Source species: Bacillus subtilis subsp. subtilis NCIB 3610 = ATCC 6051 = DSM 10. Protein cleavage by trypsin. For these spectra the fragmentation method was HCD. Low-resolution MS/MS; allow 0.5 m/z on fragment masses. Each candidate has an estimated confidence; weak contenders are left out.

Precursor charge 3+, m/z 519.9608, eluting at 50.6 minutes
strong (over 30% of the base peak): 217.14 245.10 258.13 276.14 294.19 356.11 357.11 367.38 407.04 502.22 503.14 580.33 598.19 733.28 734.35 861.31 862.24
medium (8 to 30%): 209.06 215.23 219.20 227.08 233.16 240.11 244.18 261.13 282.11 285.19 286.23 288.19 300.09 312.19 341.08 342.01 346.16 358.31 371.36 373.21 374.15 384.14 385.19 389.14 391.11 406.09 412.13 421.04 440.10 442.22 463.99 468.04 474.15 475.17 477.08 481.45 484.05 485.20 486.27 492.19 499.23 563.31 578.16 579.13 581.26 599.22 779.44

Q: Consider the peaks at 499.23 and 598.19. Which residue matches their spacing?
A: Gap: 98.96 | Match: valine (V) | Residue mass: 99.07

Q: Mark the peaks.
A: y2+ +FK (294.19), y6+ (733.28), y8+ +GA (861.31), b2+ +TL (215.23), b5+ +GIN (499.23), b6+ +V (598.19), y2-H2O+ (276.14), y6+ M+1 (734.35)

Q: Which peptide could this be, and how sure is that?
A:
* TLGINVVGAPENVFK: 95%